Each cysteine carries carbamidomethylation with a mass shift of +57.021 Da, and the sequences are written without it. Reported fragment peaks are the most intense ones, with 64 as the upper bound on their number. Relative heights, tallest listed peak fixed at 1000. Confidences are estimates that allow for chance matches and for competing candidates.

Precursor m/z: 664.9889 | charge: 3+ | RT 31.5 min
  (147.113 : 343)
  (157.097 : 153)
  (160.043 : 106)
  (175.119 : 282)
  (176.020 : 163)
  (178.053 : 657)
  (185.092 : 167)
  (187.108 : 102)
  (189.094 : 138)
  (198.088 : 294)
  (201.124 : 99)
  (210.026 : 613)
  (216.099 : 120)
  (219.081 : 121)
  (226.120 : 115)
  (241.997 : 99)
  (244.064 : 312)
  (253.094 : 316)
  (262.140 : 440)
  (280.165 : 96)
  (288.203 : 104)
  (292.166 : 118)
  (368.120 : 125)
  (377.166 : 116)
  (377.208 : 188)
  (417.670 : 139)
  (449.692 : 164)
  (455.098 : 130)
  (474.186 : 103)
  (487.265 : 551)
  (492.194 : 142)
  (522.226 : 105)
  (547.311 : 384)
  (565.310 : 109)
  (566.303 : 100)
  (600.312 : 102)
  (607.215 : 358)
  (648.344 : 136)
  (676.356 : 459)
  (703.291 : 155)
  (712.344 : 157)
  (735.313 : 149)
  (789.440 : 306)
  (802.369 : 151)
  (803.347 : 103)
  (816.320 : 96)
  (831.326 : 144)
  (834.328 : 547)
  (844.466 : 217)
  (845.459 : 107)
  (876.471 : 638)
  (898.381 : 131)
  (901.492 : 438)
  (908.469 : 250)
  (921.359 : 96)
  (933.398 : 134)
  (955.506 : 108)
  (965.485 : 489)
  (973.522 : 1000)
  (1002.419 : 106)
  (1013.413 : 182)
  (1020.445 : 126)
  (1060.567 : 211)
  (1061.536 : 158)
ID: MSKNEEDVSPSLEGLTEK
Confidence: 99%
Could also be: none in contention
Precursor mass error: +4.6 ppm
Share of listed intensity explained: 37%
Backbone bonds with an ion: 10 of 17
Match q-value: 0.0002
Protein's organism: Arabidopsis thaliana
Measured neutral mass: 1991.945 Da
Residues the ladder does not order: M1-S2, K3-D7, G14-L15, T16-E17
Interpreted peaks: 147.113 (y1) | 219.081 (b2) | 377.208 (y3) | 417.670 (b7 2+) | 487.265 (y9 2+) | 547.311 (y5) | 676.356 (y6) | 789.440 (y7) | 816.320 (b7-H2O) | 834.328 (b7) | 876.471 (y8) | 933.398 (b8) | 955.506 (y9-H2O) | 973.522 (y9) | 1002.419 (b9-H2O) | 1020.445 (b9) | 1060.567 (y10)
Likely also present: GSAM(+15.99)GPVM(+15.99)NYLR (2+, m/z 664.31): 175.119 (y1) | 216.099 (b3) | 288.203 (y2) | 565.310 (y4) | 712.344 (y5) | 908.469 (y7) | 965.485 (y8)

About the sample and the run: Biological source: Arabidopsis thaliana. The sample: strain: Col-0; material: seedlings; time: 2 weeks old. Enzyme: trypsin. The fragmentation method was HCD, and the measurements were made on Q Exactive.